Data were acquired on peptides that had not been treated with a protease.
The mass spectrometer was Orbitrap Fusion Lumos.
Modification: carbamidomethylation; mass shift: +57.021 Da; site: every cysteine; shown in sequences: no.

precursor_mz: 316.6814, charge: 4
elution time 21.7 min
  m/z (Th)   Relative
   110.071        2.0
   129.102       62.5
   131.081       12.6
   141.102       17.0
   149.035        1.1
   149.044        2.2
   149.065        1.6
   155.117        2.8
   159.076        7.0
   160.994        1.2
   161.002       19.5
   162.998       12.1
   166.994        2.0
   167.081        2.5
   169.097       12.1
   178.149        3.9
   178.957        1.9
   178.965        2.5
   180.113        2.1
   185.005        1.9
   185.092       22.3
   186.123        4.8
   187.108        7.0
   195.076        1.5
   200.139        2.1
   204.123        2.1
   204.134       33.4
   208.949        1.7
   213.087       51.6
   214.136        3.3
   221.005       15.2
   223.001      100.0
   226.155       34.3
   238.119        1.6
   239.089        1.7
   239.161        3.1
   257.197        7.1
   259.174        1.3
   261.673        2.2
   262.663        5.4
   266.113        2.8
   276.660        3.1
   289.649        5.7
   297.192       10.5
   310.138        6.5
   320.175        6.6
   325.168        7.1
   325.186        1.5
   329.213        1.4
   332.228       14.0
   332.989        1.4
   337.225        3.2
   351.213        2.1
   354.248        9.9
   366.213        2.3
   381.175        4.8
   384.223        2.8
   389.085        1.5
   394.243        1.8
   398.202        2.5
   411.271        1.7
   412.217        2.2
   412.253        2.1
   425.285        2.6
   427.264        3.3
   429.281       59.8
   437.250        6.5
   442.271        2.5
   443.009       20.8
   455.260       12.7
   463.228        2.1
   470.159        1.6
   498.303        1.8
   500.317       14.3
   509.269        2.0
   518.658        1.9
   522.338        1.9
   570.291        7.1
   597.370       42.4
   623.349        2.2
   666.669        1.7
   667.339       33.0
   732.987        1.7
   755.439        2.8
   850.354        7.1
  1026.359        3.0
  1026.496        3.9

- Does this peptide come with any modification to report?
  Nope.

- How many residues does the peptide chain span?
  The peptide is 13 residues long.

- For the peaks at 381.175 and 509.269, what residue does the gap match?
  They sit 128.094 apart, and that matches lysine (K) (residue mass 128.095).

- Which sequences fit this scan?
  PDPAKSAPAPKKG
Probability: 99%

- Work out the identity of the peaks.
  y4: 429.281
b2: 213.087
y6: 597.370
y2: 204.134
b7: 667.339
a2: 185.092
y5: 500.317
y3: 332.228
internal PAKSA: 455.260
internal PAK: 297.192
internal PKK: 354.248
b7-H2O 2+: 325.168
y2-NH3: 187.108
b3: 310.138
b6-H2O 2+: 289.649
b4: 381.175
y2-H2O: 186.123
internal PAKS: 384.223
y8: 755.439
internal APKK: 425.285
y9 2+: 442.271
internal DPAK: 412.217
y11 3+: 351.213
y4-NH3: 412.253
b5: 509.269
internal PAPKK: 522.338
internal PAPK: 394.243
y4-H2O: 411.271
b2-H2O: 195.076